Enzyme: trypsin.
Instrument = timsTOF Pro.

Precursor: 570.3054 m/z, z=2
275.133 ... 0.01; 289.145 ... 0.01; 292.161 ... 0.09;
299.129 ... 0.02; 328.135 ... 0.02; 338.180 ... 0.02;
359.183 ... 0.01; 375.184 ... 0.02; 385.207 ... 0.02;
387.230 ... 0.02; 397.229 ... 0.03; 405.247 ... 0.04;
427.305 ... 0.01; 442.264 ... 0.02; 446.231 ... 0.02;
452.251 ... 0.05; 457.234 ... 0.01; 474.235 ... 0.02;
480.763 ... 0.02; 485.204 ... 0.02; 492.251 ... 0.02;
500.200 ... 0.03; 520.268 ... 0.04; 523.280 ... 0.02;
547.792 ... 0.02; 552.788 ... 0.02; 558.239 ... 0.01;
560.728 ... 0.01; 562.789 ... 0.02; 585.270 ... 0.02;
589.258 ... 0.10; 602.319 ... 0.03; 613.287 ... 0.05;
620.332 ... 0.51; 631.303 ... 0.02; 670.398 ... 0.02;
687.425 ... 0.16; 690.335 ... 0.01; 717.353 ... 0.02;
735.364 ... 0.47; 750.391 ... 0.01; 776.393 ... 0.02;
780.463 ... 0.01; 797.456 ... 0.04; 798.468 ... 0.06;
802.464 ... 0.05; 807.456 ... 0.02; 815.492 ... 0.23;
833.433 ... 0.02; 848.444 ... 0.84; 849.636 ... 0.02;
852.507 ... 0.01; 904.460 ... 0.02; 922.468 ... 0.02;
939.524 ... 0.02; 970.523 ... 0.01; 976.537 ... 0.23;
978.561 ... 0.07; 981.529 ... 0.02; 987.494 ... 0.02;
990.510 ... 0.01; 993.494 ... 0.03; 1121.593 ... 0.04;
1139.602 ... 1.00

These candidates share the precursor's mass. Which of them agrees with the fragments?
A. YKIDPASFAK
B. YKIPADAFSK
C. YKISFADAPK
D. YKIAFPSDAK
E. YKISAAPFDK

A, YKIDPASFAK. Match counts for b and y ions: 11 for A, 7 for B, 6 for C, 8 for D and 6 for E.

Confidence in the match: 99%
Peak labels:
mz,ion
275.133,b2-NH3
292.161,b2
359.183,y7-H2O++
387.230,b3-H2O
405.247,b3
452.251,y4
520.268,b4
523.280,y5
602.319,y6-H2O
620.332,y6
717.353,y7-H2O
735.364,y7
848.444,y8
904.460,b8-H2O
922.468,b8
976.537,y9
993.494,b9
1139.602,prec